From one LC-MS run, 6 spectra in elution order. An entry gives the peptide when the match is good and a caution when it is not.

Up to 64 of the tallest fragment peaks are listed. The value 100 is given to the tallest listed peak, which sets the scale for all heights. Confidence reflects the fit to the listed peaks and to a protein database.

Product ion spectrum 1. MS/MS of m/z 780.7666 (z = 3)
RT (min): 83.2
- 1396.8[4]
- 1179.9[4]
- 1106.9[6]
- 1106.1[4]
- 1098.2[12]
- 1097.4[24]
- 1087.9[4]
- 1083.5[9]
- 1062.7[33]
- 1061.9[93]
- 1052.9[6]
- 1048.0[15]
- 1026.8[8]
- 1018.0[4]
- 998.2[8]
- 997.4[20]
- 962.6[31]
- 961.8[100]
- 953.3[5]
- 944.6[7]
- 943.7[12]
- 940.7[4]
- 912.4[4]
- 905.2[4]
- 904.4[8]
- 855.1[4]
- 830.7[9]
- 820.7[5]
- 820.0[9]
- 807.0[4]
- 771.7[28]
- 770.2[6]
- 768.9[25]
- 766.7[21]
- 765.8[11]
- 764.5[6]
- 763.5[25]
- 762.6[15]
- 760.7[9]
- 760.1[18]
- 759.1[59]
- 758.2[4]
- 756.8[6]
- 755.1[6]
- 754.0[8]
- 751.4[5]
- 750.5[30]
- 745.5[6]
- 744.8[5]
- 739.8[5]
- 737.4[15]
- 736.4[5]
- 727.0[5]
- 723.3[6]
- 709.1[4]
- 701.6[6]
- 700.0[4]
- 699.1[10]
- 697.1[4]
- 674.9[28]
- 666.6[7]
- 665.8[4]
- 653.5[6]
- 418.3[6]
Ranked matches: {"MRQSLTLIPTLREVPADAEAK at M+1": "firm"}
Elemental formula: C101H175N29O32S
Calculated mass: 2338.2679 Da
Order not fixed by the main ion series: M1-R2, Q3-L7, P9-V14, P15-D17
Interpreted peaks:
- 1396.8[4] <y13>
- 1179.9[4] <?>
- 1106.9[6] <?>
- 1106.1[4] <?>
- 1098.2[12] <?>
- 1097.4[24] <b20^2>
- 1087.9[4] <?>
- 1083.5[9] <?>
- 1062.7[33] <?>
- 1061.9[93] <b19^2>
- 1052.9[6] <?>
- 1048.0[15] <?>
- 1026.8[8] <y19^2>
- 1018.0[4] <?>
- 998.2[8] <?>
- 997.4[20] <b18^2>
- 962.6[31] <?>
- 961.8[100] <b17^2>
- 953.3[5] <?>
- 944.6[7] <b8 iso1>
- 943.7[12] <b8>
- 940.7[4] <?>
- 912.4[4] <?>
- 905.2[4] <?>
- 904.4[8] <?>
- 855.1[4] <?>
- 830.7[9] <b7>
- 820.7[5] <?>
- 820.0[9] <b14^2>
- 807.0[4] <?>
- 771.7[28] <?>
- 770.2[6] <?>
- 768.9[25] <?>
- 766.7[21] <?>
- 765.8[11] <?>
- 764.5[6] <?>
- 763.5[25] <?>
- 762.6[15] <?>
- 760.7[9] <?>
- 760.1[18] <?>
- 759.1[59] <?>
- 758.2[4] <?>
- 756.8[6] <?>
- 755.1[6] <?>
- 754.0[8] <?>
- 751.4[5] <?>
- 750.5[30] <?>
- 745.5[6] <?>
- 744.8[5] <?>
- 739.8[5] <?>
- 737.4[15] <?>
- 736.4[5] <?>
- 727.0[5] <?>
- 723.3[6] <?>
- 709.1[4] <?>
- 701.6[6] <?>
- 700.0[4] <?>
- 699.1[10] <y13^2>
- 697.1[4] <?>
- 674.9[28] <?>
- 666.6[7] <?>
- 665.8[4] <?>
- 653.5[6] <?>
- 418.3[6] <y4>

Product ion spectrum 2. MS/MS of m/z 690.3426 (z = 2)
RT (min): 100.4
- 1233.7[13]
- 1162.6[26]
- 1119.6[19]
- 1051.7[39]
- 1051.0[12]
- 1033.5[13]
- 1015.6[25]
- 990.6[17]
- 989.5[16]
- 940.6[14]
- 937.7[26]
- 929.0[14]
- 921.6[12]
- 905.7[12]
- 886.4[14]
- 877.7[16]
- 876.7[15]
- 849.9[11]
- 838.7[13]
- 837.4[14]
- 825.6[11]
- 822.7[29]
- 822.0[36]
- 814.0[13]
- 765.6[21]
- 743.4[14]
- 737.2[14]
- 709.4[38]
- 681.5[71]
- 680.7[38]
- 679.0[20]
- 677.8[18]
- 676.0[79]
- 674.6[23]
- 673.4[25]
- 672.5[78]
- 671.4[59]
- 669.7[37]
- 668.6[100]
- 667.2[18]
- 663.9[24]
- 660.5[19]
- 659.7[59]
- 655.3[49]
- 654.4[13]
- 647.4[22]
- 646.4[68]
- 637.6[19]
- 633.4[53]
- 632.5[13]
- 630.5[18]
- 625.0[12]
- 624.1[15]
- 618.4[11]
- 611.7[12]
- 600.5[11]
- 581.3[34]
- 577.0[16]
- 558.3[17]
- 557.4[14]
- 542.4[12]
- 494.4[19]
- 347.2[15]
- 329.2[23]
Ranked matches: {"[Carbamyl]-ATLNDIQSFEAK": "good"}
Elemental formula: C59H94N16O22
Calculated mass: 1378.6729 Da
Order not fixed by the main ion series: T2-L3, N4-D5
Interpreted peaks:
- 1233.7[13] <b11>
- 1162.6[26] <b10>
- 1119.6[19] <?>
- 1051.7[39] <y9>
- 1051.0[12] <?>
- 1033.5[13] <b9>
- 1015.6[25] <b9-18>
- 990.6[17] <?>
- 989.5[16] <?>
- 940.6[14] <?>
- 937.7[26] <?>
- 929.0[14] <?>
- 921.6[12] <?>
- 905.7[12] <?>
- 886.4[14] <b8>
- 877.7[16] <?>
- 876.7[15] <?>
- 849.9[11] <?>
- 838.7[13] <?>
- 837.4[14] <?>
- 825.6[11] <?>
- 822.7[29] <?>
- 822.0[36] <?>
- 814.0[13] <?>
- 765.6[21] <?>
- 743.4[14] <?>
- 737.2[14] <?>
- 709.4[38] <y6>
- 681.5[71] <p-18^2>
- 680.7[38] <?>
- 679.0[20] <?>
- 677.8[18] <?>
- 676.0[79] <?>
- 674.6[23] <?>
- 673.4[25] <?>
- 672.5[78] <?>
- 671.4[59] <b6>
- 669.7[37] <?>
- 668.6[100] <?>
- 667.2[18] <?>
- 663.9[24] <?>
- 660.5[19] <?>
- 659.7[59] <?>
- 655.3[49] <?>
- 654.4[13] <b6-17>
- 647.4[22] <?>
- 646.4[68] <?>
- 637.6[19] <?>
- 633.4[53] <y11^2>
- 632.5[13] <?>
- 630.5[18] <?>
- 625.0[12] <?>
- 624.1[15] <?>
- 618.4[11] <?>
- 611.7[12] <?>
- 600.5[11] <?>
- 581.3[34] <y5>
- 577.0[16] <?>
- 558.3[17] <b5>
- 557.4[14] <?>
- 542.4[12] <?>
- 494.4[19] <y4>
- 347.2[15] <y3>
- 329.2[23] <b3>

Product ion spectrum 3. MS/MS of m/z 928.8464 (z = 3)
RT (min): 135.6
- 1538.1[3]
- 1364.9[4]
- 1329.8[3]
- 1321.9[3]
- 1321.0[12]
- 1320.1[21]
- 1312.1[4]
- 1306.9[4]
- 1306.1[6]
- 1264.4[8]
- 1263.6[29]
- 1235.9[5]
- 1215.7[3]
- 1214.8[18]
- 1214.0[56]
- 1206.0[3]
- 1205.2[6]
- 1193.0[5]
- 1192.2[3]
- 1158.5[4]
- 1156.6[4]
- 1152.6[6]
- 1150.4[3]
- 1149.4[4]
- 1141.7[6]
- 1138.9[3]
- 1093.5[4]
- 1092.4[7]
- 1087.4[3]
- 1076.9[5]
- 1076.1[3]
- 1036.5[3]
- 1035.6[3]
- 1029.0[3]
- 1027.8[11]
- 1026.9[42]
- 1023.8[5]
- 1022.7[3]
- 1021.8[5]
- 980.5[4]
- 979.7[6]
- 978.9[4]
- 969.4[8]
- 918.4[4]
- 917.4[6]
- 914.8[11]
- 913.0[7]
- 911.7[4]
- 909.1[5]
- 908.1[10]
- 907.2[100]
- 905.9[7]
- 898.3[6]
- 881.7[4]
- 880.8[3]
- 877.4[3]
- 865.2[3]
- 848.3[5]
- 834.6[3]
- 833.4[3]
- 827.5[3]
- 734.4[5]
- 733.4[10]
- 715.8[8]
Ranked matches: {"[Carbamyl]-TVLIFGGSRGAAPINRAVIDMQDVLK": "good"}
Elemental formula: C122H206N36O36S
Calculated mass: 2783.5116 Da
Order not fixed by the main ion series: T1-R16, A17-I19, M21-D23
Interpreted peaks:
- 1538.1[3] <?>
- 1364.9[4] <?>
- 1329.8[3] <?>
- 1321.9[3] <?>
- 1321.0[12] <?>
- 1320.1[21] <b25^2>
- 1312.1[4] <?>
- 1306.9[4] <?>
- 1306.1[6] <?>
- 1264.4[8] <?>
- 1263.6[29] <b24^2>
- 1235.9[5] <?>
- 1215.7[3] <?>
- 1214.8[18] <?>
- 1214.0[56] <b23^2>
- 1206.0[3] <?>
- 1205.2[6] <?>
- 1193.0[5] <?>
- 1192.2[3] <?>
- 1158.5[4] <?>
- 1156.6[4] <?>
- 1152.6[6] <?>
- 1150.4[3] <?>
- 1149.4[4] <?>
- 1141.7[6] <?>
- 1138.9[3] <?>
- 1093.5[4] <?>
- 1092.4[7] <?>
- 1087.4[3] <?>
- 1076.9[5] <?>
- 1076.1[3] <?>
- 1036.5[3] <?>
- 1035.6[3] <?>
- 1029.0[3] <?>
- 1027.8[11] <?>
- 1026.9[42] <b20^2>
- 1023.8[5] <?>
- 1022.7[3] <?>
- 1021.8[5] <?>
- 980.5[4] <?>
- 979.7[6] <?>
- 978.9[4] <?>
- 969.4[8] <?>
- 918.4[4] <?>
- 917.4[6] <?>
- 914.8[11] <?>
- 913.0[7] <?>
- 911.7[4] <?>
- 909.1[5] <?>
- 908.1[10] <?>
- 907.2[100] <?>
- 905.9[7] <?>
- 898.3[6] <?>
- 881.7[4] <?>
- 880.8[3] <?>
- 877.4[3] <?>
- 865.2[3] <?>
- 848.3[5] <y7>
- 834.6[3] <?>
- 833.4[3] <?>
- 827.5[3] <b16^2>
- 734.4[5] <y6 iso1>
- 733.4[10] <y6>
- 715.8[8] <?>

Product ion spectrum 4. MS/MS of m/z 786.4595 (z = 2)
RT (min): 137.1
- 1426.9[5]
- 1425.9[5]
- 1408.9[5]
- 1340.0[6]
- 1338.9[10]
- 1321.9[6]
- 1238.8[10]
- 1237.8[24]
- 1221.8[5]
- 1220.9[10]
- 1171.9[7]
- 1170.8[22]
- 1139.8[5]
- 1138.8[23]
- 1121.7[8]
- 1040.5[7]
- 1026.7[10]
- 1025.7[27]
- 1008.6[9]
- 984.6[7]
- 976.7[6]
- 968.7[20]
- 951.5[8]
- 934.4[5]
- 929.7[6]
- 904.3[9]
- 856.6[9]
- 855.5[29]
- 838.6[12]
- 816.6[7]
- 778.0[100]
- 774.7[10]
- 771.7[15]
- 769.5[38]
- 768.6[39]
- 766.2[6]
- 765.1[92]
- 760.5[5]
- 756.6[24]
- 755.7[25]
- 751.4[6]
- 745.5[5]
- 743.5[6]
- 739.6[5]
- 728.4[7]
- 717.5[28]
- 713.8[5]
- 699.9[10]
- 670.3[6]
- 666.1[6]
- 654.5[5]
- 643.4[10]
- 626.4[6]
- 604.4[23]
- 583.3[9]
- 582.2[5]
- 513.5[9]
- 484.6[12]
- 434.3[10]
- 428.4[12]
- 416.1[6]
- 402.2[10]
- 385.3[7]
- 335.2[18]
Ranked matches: {"[Carbamyl]-RSDLQLVLGLVTSK": "fair"}
Interpreted peaks:
- 1426.9[5] <b13 iso1>
- 1425.9[5] <b13>
- 1408.9[5] <b13-17>
- 1340.0[6] <b12 iso1>
- 1338.9[10] <b12>
- 1321.9[6] <b12-17>
- 1238.8[10] <b11 iso1>
- 1237.8[24] <b11>
- 1221.8[5] <b11-17 iso1>
- 1220.9[10] <b11-17>
- 1171.9[7] <y11 iso1>
- 1170.8[22] <y11>
- 1139.8[5] <b10 iso1>
- 1138.8[23] <b10>
- 1121.7[8] <b10-17>
- 1040.5[7] <?>
- 1026.7[10] <b9 iso1>
- 1025.7[27] <b9>
- 1008.6[9] <b9-17>
- 984.6[7] <?>
- 976.7[6] <?>
- 968.7[20] <b8>
- 951.5[8] <b8-17>
- 934.4[5] <?>
- 929.7[6] <y9>
- 904.3[9] <?>
- 856.6[9] <b7 iso1>
- 855.5[29] <b7>
- 838.6[12] <b7-17>
- 816.6[7] <y8>
- 778.0[100] <?>
- 774.7[10] <?>
- 771.7[15] <?>
- 769.5[38] <?>
- 768.6[39] <?>
- 766.2[6] <?>
- 765.1[92] <?>
- 760.5[5] <?>
- 756.6[24] <?>
- 755.7[25] <?>
- 751.4[6] <?>
- 745.5[5] <?>
- 743.5[6] <?>
- 739.6[5] <b6-17>
- 728.4[7] <a6>
- 717.5[28] <y7>
- 713.8[5] <?>
- 699.9[10] <?>
- 670.3[6] <?>
- 666.1[6] <?>
- 654.5[5] <?>
- 643.4[10] <b5>
- 626.4[6] <b5-17>
- 604.4[23] <y6>
- 583.3[9] <?>
- 582.2[5] <?>
- 513.5[9] <b9^2>
- 484.6[12] <?>
- 434.3[10] <y4>
- 428.4[12] <b7^2>
- 416.1[6] <?>
- 402.2[10] <b3>
- 385.3[7] <b3-17>
- 335.2[18] <y3>

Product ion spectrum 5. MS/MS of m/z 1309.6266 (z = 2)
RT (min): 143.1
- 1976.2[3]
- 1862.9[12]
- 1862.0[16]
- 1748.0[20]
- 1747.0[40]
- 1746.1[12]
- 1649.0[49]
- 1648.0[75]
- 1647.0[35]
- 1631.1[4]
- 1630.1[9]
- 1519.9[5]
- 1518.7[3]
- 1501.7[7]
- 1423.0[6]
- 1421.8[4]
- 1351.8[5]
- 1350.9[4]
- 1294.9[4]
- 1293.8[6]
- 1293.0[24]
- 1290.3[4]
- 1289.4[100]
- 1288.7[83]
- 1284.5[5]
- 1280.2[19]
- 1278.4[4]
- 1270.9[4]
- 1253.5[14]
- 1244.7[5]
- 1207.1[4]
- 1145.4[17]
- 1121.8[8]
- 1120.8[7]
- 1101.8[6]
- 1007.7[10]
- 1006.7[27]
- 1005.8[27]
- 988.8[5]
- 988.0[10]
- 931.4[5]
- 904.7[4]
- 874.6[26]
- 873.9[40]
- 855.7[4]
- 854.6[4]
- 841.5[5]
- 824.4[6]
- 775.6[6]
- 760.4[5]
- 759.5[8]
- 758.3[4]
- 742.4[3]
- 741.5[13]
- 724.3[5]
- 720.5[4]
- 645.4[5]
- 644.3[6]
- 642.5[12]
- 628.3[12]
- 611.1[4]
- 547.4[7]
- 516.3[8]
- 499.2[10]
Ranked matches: {"[Carbamyl]-ASENAEIDVPQAMVDTELDRMLK": "fair"}
Interpreted peaks:
- 1976.2[3] <?>
- 1862.9[12] <?>
- 1862.0[16] <?>
- 1748.0[20] <?>
- 1747.0[40] <?>
- 1746.1[12] <y15>
- 1649.0[49] <?>
- 1648.0[75] <?>
- 1647.0[35] <y14>
- 1631.1[4] <?>
- 1630.1[9] <?>
- 1519.9[5] <?>
- 1518.7[3] <?>
- 1501.7[7] <?>
- 1423.0[6] <?>
- 1421.8[4] <y12>
- 1351.8[5] <?>
- 1350.9[4] <y11>
- 1294.9[4] <?>
- 1293.8[6] <?>
- 1293.0[24] <?>
- 1290.3[4] <?>
- 1289.4[100] <?>
- 1288.7[83] <?>
- 1284.5[5] <?>
- 1280.2[19] <?>
- 1278.4[4] <?>
- 1270.9[4] <?>
- 1253.5[14] <?>
- 1244.7[5] <?>
- 1207.1[4] <?>
- 1145.4[17] <?>
- 1121.8[8] <?>
- 1120.8[7] <y9>
- 1101.8[6] <?>
- 1007.7[10] <?>
- 1006.7[27] <?>
- 1005.8[27] <y8>
- 988.8[5] <?>
- 988.0[10] <y17^2>
- 931.4[5] <y16^2>
- 904.7[4] <y7>
- 874.6[26] <?>
- 873.9[40] <y15^2>
- 855.7[4] <b8-18>
- 854.6[4] <?>
- 841.5[5] <?>
- 824.4[6] <y14^2>
- 775.6[6] <y6>
- 760.4[5] <?>
- 759.5[8] <?>
- 758.3[4] <b7>
- 742.4[3] <b7-17 iso1>
- 741.5[13] <b7-17>
- 724.3[5] <?>
- 720.5[4] <?>
- 645.4[5] <?>
- 644.3[6] <?>
- 642.5[12] <?>
- 628.3[12] <b6-17>
- 611.1[4] <?>
- 547.4[7] <y4>
- 516.3[8] <b5>
- 499.2[10] <b5-17>

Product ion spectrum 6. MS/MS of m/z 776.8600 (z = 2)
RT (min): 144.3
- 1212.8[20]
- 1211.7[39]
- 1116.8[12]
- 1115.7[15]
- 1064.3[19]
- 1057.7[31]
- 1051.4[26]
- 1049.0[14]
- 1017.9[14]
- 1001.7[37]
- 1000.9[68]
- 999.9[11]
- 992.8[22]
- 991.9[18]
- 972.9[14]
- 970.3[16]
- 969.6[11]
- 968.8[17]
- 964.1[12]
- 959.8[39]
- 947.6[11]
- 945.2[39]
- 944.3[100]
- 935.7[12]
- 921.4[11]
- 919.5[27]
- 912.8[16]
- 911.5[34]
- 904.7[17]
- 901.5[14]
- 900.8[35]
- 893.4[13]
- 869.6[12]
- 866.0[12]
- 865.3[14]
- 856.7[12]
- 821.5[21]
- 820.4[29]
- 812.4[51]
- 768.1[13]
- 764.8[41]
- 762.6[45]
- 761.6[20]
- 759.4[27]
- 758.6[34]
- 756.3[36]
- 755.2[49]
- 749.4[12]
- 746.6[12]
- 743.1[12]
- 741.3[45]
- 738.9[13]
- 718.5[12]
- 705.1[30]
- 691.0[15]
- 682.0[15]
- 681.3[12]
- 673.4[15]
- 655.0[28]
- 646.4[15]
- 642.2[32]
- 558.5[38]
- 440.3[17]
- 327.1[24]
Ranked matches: none found

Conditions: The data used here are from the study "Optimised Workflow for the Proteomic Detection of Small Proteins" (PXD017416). The origin of the sample is Bacillus subtilis subsp. subtilis str. 168. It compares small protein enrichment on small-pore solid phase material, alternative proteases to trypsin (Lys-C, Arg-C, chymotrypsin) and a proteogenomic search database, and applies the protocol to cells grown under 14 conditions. Protease for the digest: trypsin. Fragmented using CID. The fragment scans are low resolution (about ±0.5 m/z).